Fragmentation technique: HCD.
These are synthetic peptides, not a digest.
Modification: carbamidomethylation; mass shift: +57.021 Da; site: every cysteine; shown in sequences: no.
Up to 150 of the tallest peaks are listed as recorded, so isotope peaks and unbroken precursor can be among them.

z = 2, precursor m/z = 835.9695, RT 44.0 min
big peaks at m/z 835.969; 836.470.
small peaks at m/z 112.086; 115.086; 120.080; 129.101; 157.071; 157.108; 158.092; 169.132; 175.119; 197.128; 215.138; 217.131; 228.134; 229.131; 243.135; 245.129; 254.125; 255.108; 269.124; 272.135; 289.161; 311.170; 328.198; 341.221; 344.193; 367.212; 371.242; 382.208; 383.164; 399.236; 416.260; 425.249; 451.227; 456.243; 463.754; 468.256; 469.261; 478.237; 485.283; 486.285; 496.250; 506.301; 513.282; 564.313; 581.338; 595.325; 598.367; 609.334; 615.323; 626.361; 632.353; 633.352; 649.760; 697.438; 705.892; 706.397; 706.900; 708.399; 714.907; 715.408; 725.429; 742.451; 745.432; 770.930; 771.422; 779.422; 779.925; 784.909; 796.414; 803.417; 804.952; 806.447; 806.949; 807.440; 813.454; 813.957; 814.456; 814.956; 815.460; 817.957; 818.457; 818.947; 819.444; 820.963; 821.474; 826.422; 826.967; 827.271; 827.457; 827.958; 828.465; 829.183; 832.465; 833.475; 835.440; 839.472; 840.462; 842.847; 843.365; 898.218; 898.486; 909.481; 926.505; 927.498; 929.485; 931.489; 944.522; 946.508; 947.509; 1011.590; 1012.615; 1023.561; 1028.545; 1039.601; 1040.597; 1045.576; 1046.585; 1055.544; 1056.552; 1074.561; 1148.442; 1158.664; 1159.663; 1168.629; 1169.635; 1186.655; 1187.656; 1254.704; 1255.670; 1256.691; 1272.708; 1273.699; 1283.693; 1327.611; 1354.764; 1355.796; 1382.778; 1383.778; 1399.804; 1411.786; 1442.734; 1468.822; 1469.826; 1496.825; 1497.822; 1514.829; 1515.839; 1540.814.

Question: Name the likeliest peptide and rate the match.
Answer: IERNLVNSLFPVNR (very strong)

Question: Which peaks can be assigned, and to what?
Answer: R-17 immonium (112.086), F immonium (120.080), y1-18 (157.108), y1-17 (158.092), int. PV-28 (169.132), y1 (175.119), int. PV (197.128), a2 (215.138), int. FP-28 (217.131), int. NL (228.134), b2 (243.135), int. FP (245.129), y2-17 (272.135), y2 (289.161), int. PVN (311.170), a3 (371.242), b3-17 (382.208), b3 (399.236), b8^2+ (463.754), y4-17 (468.256), y4-17 M+1 (469.261), y4 (485.283), y4 M+1 (486.285), b4-17 (496.250), b4 (513.282), a5 (598.367), b5-17 (609.334), y5-17 (615.323), b5 (626.361), y5 (632.353), y5 M+1 (633.352), a6 (697.438), y12-18^2+ (705.892), y12-17^2+ (706.397), y12-17^2+ M+1 (706.900), b6-17 (708.399), y12^2+ (714.907), y12^2+ M+1 (715.408), b6 (725.429), y6 (745.432), y13^2+ (779.422), y13^2+ M+1 (779.925), y7-18 (814.456), y7-18 M+1 (815.460), precursor-18^2+ (826.967), precursor-17^2+ (827.457), precursor-17^2+ M+1 (827.958), precursor-17^2+ M+2 (828.465), y7 (832.465), y7 M+1 (833.475), precursor^2+ (835.969), precursor^2+ M+1 (836.470), b7 (839.472), b8-17 (909.481), b8 (926.505), y8-17 (929.485), y8 (946.508), y8 M+1 (947.509), a9 (1011.590), y9-17 (1028.545), b9 (1039.601), b9 M+1 (1040.597), y9 (1045.576), y9 M+1 (1046.585), y10 (1158.664), y10 M+1 (1159.663), b10-17 (1169.635), b10 (1186.655), b10 M+1 (1187.656), y11-18 (1254.704), y11-17 (1255.670), y11 (1272.708), b11 (1283.693), b12 (1382.778), b12 M+1 (1383.778), y12-17 (1411.786), a13 (1468.822), a13 M+1 (1469.826), b13 (1496.825), b13 M+1 (1497.822), y13-17 (1540.814)

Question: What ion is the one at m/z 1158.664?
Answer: Ion y10 is the peak at m/z 1158.664: the last 10 residues (LVNSLFPVNR), charge 1+.

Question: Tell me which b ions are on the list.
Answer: b2, b3, b4, b5, b6, b7, b8, b9, b10, b11, b12 and b13.

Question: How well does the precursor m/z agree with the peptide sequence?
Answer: Calculation gives m/z 835.9705, hence an error of -1.2 ppm.